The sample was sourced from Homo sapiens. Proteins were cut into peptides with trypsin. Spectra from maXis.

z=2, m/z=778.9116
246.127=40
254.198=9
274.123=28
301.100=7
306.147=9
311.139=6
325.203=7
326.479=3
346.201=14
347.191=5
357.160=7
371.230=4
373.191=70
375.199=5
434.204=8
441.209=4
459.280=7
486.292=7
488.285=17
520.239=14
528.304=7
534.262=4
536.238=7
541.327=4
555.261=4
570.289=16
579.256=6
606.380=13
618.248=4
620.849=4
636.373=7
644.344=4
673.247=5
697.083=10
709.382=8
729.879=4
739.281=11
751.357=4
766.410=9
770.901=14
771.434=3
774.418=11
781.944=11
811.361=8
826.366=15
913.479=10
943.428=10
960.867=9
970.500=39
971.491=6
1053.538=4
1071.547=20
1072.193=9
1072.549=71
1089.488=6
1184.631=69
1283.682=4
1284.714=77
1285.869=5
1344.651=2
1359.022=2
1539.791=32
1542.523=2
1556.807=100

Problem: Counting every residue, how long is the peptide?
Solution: It has 14 residues.

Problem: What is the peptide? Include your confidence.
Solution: C[Carbamidomethyl]LVLTGFGGYDKVK
Confidence: confident

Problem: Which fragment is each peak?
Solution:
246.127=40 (a2)
254.198=9 (none)
274.123=28 (b2)
301.100=7 (none)
306.147=9 (internal-TGF)
311.139=6 (none)
325.203=7 (none)
326.479=3 (none)
346.201=14 (none)
347.191=5 (none)
357.160=7 (none)
371.230=4 (internal-VLTG)
373.191=70 (b3)
375.199=5 (y7-NH3++)
434.204=8 (none)
441.209=4 (none)
459.280=7 (none)
486.292=7 (none)
488.285=17 (none)
520.239=14 (none)
528.304=7 (none)
534.262=4 (none)
536.238=7 (none)
541.327=4 (none)
555.261=4 (none)
570.289=16 (none)
579.256=6 (none)
606.380=13 (none)
618.248=4 (none)
620.849=4 (none)
636.373=7 (none)
644.344=4 (b6)
673.247=5 (none)
697.083=10 (none)
709.382=8 (y6)
729.879=4 (none)
739.281=11 (none)
751.357=4 (none)
766.410=9 (y7)
770.901=14 (none)
771.434=3 (none)
774.418=11 (none)
781.944=11 (none)
811.361=8 (none)
826.366=15 (none)
913.479=10 (y8)
943.428=10 (none)
960.867=9 (none)
970.500=39 (y9)
971.491=6 (none)
1053.538=4 (y10-H2O)
1071.547=20 (y10)
1072.193=9 (none)
1072.549=71 (none)
1089.488=6 (none)
1184.631=69 (y11)
1283.682=4 (none)
1284.714=77 (none)
1285.869=5 (none)
1344.651=2 (none)
1359.022=2 (none)
1539.791=32 (none)
1542.523=2 (none)
1556.807=100 (prec)

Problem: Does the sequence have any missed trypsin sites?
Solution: 1 altogether: after K12.